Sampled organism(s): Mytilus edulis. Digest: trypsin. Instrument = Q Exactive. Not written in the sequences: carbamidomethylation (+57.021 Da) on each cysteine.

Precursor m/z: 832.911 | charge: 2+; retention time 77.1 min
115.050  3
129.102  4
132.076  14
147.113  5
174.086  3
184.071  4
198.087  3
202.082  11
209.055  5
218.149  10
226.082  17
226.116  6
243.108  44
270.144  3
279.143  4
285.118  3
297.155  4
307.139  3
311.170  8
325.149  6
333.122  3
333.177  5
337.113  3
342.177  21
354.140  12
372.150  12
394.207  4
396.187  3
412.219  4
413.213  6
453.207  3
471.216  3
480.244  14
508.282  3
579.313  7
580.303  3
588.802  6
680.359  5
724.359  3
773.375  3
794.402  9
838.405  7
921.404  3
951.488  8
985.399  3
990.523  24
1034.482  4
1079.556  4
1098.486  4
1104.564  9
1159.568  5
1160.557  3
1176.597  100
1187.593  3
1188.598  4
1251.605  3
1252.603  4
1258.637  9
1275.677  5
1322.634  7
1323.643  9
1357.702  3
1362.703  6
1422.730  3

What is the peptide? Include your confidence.
#1 NSTSVPQLNSEFVSR - 0.99

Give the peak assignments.
508.282 (y4), 724.359 (y6 +SE), 838.405 (y7 +N), 951.488 (y8 +L), 1079.556 (y9 +Q), 1176.597 (y10 +P), 588.802 (y10^2), 1275.677 (y11 +V), 1362.703 (y12 +S), 202.082 (b2 +NS), 1159.568 (y10-17), 1258.637 (y11-17), 184.071 (b2-18), 285.118 (b3-18), 372.150 (b4-18), 471.216 (b5-18), 174.086 (a2), 412.219 (int. SVPQ)
Probably co-isolated: NQVAM[Oxidation]NPVNTVFDAK [z=2] - 147.113 (y1), 218.149 (y2), 243.108 (b2), 333.177 (y3), 342.177 (b3), 413.213 (b4), 480.244 (y4), 579.313 (y5), 680.359 (y6), 794.402 (y7), 990.523 (y9), 1104.564 (y10), 1251.605 (y11), 1322.634 (y12)